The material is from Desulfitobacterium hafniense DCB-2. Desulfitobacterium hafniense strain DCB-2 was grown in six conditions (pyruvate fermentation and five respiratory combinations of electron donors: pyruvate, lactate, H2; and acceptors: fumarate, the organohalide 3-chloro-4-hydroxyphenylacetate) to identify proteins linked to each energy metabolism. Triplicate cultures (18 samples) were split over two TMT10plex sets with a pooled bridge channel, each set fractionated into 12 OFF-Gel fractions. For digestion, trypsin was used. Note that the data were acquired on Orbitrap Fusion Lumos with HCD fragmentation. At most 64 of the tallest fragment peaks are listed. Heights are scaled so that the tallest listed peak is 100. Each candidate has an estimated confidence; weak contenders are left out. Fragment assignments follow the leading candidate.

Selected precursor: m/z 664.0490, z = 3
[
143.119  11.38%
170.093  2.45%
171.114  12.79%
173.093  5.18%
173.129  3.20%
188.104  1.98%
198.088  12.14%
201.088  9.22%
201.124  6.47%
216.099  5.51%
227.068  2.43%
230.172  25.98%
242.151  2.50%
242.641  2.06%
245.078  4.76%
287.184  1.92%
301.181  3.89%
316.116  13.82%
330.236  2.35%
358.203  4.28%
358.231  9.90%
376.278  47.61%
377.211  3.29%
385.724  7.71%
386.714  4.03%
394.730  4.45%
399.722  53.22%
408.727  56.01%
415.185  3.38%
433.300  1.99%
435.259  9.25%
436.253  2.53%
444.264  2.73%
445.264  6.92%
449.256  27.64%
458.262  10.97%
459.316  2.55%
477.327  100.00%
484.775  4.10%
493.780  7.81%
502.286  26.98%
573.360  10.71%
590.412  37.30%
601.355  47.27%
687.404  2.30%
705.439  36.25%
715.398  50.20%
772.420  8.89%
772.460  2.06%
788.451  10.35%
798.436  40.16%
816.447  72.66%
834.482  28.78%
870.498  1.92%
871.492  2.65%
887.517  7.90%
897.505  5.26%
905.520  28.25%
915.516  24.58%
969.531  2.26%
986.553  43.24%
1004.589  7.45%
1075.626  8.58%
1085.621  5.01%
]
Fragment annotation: 376.278 [y1 +K[+229.1629]], 477.327 [y2 +T], 590.412 [y3 +I], 705.439 [y4 +D], 834.482 [y5 +E], 905.520 [y6 +A], 1004.589 [y7 +V], 1075.626 [y8 +A], 358.231 [b1 +[+229.1629]-Q], 445.264 [b2 +S], 502.286 [b3 +G], 601.355 [b4 +V], 715.398 [b5 +N], 816.447 [b6 +T], 915.516 [b7 +V], 986.553 [b8 +A], 1085.621 [b9 +V], 459.316 [y2-18], 887.517 [y6-18], 798.436 [b6-18], 897.505 [b7-18], 969.531 [b8-17], 330.236 [a1], 573.360 [a4], 687.404 [a5], 788.451 [a6], 143.119 [int(VA-28)], 171.114 [int(VA)], 173.093 [int(AE-28)], 173.129 [int(TV-28)], 188.104 [int(NT-28)], 198.088 [int(NT-18)], 201.088 [int(AE)], 201.124 [int(TV)], 216.099 [int(NT)], 227.068 [int(ED-18)], 242.151 [int(AVA)], 245.078 [int(ED)], 316.116 [int(AED)], 415.185 [int(VAED)], 230.172 [whole tag]
Plausible peptides:
1. [+229.1629]-QSGVNTVAVAEDITK[+229.1629] (firm)
Modified residues: a TMT 6/10/11-plex tag on the N-terminus and a TMT 6/10/11-plex tag on K15
Molecular formula: C80[13C]8H150N20[15N]2O29
Calculated monoisotopic mass: 1989.1148 Da
Cleavages seen: 14 of 14
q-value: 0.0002
Protein match: Acriflavin resistance protein (Dhaf_4520, B8FWM3)
Organism: Desulfitobacterium hafniense
Observed mass: 1989.125 Da
Order not shown by the fragments: none